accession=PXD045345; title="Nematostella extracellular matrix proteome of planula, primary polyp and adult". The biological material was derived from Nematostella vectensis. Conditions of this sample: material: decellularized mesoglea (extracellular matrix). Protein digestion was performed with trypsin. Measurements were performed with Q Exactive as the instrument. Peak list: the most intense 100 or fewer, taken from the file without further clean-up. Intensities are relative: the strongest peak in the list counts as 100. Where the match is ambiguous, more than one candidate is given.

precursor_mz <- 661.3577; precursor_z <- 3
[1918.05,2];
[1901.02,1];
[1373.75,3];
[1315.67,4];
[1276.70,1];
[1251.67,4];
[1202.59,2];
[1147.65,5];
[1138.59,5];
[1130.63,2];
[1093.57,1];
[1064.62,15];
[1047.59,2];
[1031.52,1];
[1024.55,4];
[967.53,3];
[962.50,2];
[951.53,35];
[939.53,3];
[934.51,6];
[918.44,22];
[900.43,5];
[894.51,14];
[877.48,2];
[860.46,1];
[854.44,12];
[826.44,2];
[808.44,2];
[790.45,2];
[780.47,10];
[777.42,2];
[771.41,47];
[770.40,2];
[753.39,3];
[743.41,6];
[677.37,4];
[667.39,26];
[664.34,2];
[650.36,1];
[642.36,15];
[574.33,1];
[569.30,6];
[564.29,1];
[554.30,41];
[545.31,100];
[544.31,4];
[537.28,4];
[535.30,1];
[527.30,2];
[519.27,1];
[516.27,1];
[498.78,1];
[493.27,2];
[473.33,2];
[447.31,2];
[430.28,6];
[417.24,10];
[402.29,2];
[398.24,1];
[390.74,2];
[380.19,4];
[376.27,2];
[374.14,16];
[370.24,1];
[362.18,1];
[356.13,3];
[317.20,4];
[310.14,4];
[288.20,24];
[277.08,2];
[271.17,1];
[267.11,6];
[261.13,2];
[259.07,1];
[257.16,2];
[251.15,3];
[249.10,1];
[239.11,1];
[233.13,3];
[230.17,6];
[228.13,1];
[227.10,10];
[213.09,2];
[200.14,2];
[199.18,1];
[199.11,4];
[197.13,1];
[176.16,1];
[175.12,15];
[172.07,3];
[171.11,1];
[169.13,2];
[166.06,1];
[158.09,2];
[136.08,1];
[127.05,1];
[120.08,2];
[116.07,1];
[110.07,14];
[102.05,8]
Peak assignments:
175.12	y1
288.20	y2
417.24	y3
554.30	y4
667.39	y5
780.47	y6
390.74	y6^2+
894.51	y7
951.53	y8
1064.62	y9
317.20	b1
430.28	b2
545.31	b3
642.36	b4
771.41	b5
918.44	b6
1031.52	b7
1202.59	b9
1315.67	b10
158.09	y1-17
271.17	y2-17
537.28	y4-17
650.36	y5-17
877.48	y7-17
934.51	y8-17
1047.59	y9-17
1147.65	y10-64
1276.70	y11-64
1373.75	y12-64
527.30	b3-18
753.39	b5-18
854.44	b6-64
900.43	b6-18
967.53	b7-64
1024.55	b8-64
1138.59	b9-64
1251.67	b10-64
402.29	a2
743.41	a5
171.11	int(LG)
172.07	int(GN)
199.11	int(PE-28)
200.14	int(NL-28)
213.09	int(DP)
227.10	int(PE)
228.13	int(NL)
233.13	int(M(+15.99)L-28)
239.11	int(HE-28)
249.10	int(HE-18)
251.15	int(IH)
259.07	int(EM(+15.99)-18)
261.13	int(M(+15.99)L)
267.11	int(HE)
277.08	int(EM(+15.99))
356.13	int(PEM(+15.99)-18)
362.18	int(IHE-18)
374.14	int(PEM(+15.99))
380.19	int(IHE)
398.24	int(LGNL)
493.27	int(LIHE)
102.05	immonium E
110.07	immonium H
230.17	intact tag
Shortlist: {"(+229.16)-SLDPEM(+15.99)LGNLIHEIR": 0.99}
Elemental formula: C83[13C]4H145N22[15N]O27S | Monoisotopic mass: 1981.0506 Da | Error: +0.4 ppm | Backbone bonds with an ion: 14 of 14 | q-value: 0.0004 | Observed mass: 1981.051 Da | Order not fixed by the main ion series: none